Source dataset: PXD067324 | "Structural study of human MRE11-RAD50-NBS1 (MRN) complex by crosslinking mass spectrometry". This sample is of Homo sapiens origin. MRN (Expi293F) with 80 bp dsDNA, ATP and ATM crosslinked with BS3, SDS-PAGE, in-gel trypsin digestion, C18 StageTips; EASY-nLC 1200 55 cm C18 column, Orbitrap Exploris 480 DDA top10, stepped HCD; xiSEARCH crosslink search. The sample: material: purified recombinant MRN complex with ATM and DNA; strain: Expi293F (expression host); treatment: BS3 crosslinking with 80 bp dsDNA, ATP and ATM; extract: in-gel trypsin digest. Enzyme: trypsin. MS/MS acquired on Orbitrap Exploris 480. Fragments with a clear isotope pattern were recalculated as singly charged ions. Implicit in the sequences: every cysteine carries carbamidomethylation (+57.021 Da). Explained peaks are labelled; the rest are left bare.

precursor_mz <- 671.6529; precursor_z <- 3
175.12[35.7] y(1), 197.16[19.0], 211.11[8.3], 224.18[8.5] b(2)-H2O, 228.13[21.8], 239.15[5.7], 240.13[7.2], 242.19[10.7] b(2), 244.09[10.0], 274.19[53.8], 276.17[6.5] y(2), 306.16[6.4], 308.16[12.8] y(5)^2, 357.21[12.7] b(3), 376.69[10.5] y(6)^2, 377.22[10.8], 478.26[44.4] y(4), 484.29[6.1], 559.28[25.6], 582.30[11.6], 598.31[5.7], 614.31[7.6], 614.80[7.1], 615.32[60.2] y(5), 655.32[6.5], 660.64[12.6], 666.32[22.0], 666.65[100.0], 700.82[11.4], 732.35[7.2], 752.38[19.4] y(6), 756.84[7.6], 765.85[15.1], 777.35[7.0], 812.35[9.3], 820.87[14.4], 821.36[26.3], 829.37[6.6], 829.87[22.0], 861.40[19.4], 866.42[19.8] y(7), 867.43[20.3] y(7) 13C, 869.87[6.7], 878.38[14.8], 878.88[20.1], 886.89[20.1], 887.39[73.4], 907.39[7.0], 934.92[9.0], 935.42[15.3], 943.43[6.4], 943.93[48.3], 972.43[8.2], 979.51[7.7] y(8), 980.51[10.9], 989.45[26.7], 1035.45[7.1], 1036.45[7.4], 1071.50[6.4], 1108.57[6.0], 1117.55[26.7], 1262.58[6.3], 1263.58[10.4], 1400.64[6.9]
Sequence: KLDQEM[Dioxidation]EQLNHHTTTR [high]
PTMs: dioxidation on M6
Chemical formula: C81H133N27O31S
Matched intensity: 24%
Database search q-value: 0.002
Source protein: DNA repair protein RAD50 (RAD50, Q92878)
Protein positions: 520-535